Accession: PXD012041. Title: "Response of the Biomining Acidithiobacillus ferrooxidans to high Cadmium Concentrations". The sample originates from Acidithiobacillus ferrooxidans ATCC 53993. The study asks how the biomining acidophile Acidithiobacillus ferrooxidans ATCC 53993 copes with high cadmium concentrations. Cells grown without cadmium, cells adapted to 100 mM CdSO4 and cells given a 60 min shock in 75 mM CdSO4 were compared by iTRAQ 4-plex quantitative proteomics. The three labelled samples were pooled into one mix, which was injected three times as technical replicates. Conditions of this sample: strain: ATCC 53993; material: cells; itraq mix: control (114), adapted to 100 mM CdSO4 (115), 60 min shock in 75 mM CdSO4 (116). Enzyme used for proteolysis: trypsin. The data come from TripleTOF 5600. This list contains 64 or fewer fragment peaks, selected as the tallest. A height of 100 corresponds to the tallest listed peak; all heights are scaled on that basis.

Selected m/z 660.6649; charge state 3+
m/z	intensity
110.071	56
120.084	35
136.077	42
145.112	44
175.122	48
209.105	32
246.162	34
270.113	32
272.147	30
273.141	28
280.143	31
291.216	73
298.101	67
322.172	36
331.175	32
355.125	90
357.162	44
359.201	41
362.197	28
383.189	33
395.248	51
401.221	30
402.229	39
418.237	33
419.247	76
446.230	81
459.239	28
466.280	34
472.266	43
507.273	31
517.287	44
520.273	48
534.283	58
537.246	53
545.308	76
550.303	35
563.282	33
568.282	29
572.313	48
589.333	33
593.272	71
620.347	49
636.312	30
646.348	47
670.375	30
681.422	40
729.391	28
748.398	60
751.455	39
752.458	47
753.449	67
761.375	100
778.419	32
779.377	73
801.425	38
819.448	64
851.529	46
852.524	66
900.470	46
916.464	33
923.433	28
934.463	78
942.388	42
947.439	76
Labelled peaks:
175.12,y1
246.16,b1
401.22,y7-H2O^2
418.24,a3
419.25,y3
446.23,b3
545.31,b4
646.35,b5
748.40,y6
761.38,b6
801.43,y7-H2O
819.45,y7
916.46,y8-H2O
934.46,y8
947.44,b8
Peptide: [iTRAQ4plex]-TAEVTDADVDATIDIMR (almost certain)
PTMs: an iTRAQ 4-plex tag on the N-terminus | Formula: C79[13C]3H138N21[15N]O32S | Theoretical neutral mass: 1978.9639 Da | Intensity explained: 29% | Residues whose order the peaks leave open: A2-E3, A7-D8, T12-D14, I15-M16